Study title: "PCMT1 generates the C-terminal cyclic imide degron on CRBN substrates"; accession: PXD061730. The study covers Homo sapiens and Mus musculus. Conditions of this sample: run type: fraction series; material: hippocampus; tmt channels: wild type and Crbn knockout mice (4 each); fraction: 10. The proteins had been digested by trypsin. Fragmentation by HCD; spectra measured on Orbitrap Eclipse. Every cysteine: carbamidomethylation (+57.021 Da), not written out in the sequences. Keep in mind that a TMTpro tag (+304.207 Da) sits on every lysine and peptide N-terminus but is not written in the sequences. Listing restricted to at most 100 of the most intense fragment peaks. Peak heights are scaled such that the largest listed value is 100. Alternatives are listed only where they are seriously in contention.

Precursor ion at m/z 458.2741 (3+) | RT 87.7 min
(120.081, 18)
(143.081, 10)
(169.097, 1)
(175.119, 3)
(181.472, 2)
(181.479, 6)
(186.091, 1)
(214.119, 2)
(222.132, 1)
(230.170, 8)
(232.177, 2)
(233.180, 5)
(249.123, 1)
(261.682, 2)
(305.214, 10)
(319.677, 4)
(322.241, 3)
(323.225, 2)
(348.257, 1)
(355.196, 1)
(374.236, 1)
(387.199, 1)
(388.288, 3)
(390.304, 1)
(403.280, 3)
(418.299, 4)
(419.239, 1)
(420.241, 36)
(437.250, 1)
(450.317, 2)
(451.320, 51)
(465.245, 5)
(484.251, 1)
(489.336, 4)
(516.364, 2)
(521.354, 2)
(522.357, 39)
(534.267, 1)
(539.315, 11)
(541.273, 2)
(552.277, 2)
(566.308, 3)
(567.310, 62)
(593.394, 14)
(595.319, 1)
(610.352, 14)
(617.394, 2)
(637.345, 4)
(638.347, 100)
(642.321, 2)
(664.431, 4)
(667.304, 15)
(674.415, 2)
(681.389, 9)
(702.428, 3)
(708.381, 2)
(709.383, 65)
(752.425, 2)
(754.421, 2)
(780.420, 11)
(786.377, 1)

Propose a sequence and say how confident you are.
DFAAAAAK - 99%

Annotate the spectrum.
- 638.347: b3
- 709.383: b4
- 567.310: b2
- 451.320: y1
- 522.357: y2
- 420.241: b1
- 120.081: F immonium
- 593.394: y3
- 610.352: a3
- 780.420: b5
- 539.315: a2
- 305.214: tag ion
- 143.081: internal-AA
- 681.389: a4
- 664.431: y4
- 752.425: a5
- 261.682: y2^2+
- 214.119: internal-AAA

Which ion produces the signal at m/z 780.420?
m/z 780.420 is b5: the first 5 residues (DFAAA), charge 1+.